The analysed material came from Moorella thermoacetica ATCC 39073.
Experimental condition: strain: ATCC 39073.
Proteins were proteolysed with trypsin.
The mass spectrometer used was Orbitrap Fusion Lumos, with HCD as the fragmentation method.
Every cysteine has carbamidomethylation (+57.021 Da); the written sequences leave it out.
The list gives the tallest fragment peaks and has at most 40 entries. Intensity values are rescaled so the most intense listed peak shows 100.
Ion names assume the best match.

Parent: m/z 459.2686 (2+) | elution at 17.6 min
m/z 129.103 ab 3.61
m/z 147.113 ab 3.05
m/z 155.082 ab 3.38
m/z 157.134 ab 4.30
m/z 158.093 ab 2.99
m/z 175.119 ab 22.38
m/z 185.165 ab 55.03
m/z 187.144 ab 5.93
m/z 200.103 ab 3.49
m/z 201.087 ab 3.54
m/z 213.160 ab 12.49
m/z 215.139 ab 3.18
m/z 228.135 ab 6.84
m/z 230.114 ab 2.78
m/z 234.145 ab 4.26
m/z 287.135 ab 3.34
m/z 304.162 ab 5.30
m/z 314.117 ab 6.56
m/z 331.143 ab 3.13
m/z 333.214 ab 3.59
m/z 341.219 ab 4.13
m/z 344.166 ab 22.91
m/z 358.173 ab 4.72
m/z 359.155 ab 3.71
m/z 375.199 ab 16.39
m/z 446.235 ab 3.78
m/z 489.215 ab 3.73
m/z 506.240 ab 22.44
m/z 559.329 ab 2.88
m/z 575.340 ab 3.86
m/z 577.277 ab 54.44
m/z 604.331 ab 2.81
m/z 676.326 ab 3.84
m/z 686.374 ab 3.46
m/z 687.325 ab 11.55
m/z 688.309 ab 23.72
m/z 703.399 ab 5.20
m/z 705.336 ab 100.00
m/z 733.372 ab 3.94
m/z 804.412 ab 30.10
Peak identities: y1 (147.113), y2 (234.145), y3 (333.214), y5 (575.340), y6 (703.399), b2 (215.139), y1-H2O (129.103), y6-NH3 (686.374), a2 (187.144)
Assignment: ITQEIVSK
Posterior probability: 90%
Elemental formula: C40H72N10O14 | Precursor error: -0.3 ppm | Matched intensity: 7% | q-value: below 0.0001 | Order not fixed by the main ion series: I1-T2, E4-I5
Apparently also in the isolation window: IVQAMAER, charge 2, m/z 459.25; its peaks: y1 (175.119), b2 (213.160), y2 (304.162), b3 (341.219), y3 (375.199), y4 (506.240), y5 (577.277), y6 (705.336)